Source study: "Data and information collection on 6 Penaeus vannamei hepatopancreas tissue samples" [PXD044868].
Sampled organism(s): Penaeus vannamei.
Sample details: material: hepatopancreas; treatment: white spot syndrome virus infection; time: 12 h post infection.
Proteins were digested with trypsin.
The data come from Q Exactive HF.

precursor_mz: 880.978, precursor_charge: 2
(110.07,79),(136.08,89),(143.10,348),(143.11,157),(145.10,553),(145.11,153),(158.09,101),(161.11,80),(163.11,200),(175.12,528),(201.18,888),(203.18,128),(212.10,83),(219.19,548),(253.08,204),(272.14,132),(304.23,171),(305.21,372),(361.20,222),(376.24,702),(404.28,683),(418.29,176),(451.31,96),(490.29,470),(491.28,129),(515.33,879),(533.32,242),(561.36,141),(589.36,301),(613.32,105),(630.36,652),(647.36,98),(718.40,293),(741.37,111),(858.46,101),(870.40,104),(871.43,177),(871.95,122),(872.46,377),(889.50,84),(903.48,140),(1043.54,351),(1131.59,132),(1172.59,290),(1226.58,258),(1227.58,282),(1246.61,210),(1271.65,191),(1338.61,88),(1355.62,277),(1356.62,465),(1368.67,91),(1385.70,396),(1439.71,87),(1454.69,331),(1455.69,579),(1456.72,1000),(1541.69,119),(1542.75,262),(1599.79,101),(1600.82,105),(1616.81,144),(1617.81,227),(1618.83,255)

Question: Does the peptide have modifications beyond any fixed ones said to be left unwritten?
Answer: Yes, this peptide carries an iTRAQ 8-plex tag on the N-terminus.

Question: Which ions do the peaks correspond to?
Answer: 175.12 (y1 +R); 515.33 (y4 +LLN); 630.36 (y5 +D); 858.46 (y7 +LD); 1043.54 (y9 +GQ); 1172.59 (y10 +E); 1271.65 (y11 +V); 1385.70 (y12 +N); 376.24 (b1 +[+304.2054]-A); 490.29 (b2 +N); 589.36 (b3 +V); 718.40 (b4 +E); 903.48 (b6 +GQ); 1131.59 (b8 +LD); 1246.61 (b9 +D); 158.09 (y1-17); 272.14 (y2-17); 1368.67 (y12-17); 561.36 (a3); 871.95 (precursor-18(2+)); 872.46 (precursor-17(2+)); 305.21 (whole tag)

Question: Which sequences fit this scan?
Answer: [+304.2054]-ANVEGQLDDLLNR - near certain, 99%
Likely co-fragmented peptide: [+304.2054]-VEGGLEEQFFSGR [z=2] - 533.32 (b2); 647.36 (b4); 741.37 (y6); 870.40 (y7); 1226.58 (y11); 1355.62 (y12)